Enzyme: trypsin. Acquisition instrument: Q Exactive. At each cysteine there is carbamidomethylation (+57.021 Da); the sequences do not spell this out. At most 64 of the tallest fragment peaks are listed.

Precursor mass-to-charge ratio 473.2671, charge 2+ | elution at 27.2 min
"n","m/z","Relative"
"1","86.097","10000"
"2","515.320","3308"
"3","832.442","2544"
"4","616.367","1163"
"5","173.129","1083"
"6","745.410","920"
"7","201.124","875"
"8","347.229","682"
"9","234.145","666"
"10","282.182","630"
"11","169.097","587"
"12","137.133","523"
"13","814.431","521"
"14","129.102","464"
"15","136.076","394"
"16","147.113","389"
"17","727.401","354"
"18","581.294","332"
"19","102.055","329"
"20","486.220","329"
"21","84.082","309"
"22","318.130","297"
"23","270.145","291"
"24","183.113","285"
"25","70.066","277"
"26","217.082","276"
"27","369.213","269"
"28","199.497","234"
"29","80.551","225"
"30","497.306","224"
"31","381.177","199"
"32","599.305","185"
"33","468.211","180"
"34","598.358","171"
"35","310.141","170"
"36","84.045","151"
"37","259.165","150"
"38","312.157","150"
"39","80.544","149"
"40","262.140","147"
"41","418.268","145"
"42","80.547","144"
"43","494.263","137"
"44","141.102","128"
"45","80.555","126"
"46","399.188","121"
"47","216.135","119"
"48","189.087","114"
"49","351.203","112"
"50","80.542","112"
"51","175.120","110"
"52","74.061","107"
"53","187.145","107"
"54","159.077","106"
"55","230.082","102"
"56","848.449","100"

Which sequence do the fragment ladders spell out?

Given a precursor m/z of 473.2671 and a charge of 2+, the neutral mass equals 944.520 Da.

y fragments, read from the C-terminus, starting with one water and one proton (19.018):
y1 147.113: +128.095 = K
y2 234.145: +87.032 = S
y3 347.229: +113.084 = L/I
y4 418.268: +71.039 = A
y5 515.320: +97.052 = P
y6 616.367: +101.047 = T
y7 745.410: +129.043 = E
y8 832.442: +87.032 = S
Delta mass, final y ion to intact peptide (MH+): 113.08 = L/I

b fragments, read from the N-terminus, starting with one proton (1.007):
b2 201.124: +200.117 = a gap that may be L/I + S, or T + V (this step gives no order)
b ion 599.305: +398.181 = an unassigned stretch
Step from the last b ion to MH+ less water: 328.21 = an unassigned stretch

We match the spectrum to ISETPALSK, calculated mass 944.518 Da. Caveat: nothing in these steps tells L from I.

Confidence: 99%
Fragment annotation:
* 70.066 = imm. P
* 74.061 = imm. T
* 84.045 = imm. E-H2O
* 84.082 = imm. K-NH3
* 86.097 = imm. L/I
* 102.055 = imm. E
* 129.102 = y1-H2O
* 141.102 = int PA-CO
* 147.113 = y1
* 169.097 = int PA
* 173.129 = a2
* 183.113 = b2-H2O
* 189.087 = int SE-CO
* 201.124 = b2
* 216.135 = y2-H2O
* 217.082 = int SE
* 234.145 = y2
* 270.145 = int TPA
* 282.182 = int PAL
* 312.157 = b3-H2O
* 318.130 = int SET
* 347.229 = y3
* 369.213 = int PALS
* 399.188 = int ETPA
* 418.268 = y4
* 497.306 = y5-H2O
* 515.320 = y5
* 581.294 = b6-H2O
* 598.358 = y6-H2O
* 599.305 = b6
* 616.367 = y6
* 727.401 = y7-H2O
* 745.410 = y7
* 814.431 = y8-H2O
* 832.442 = y8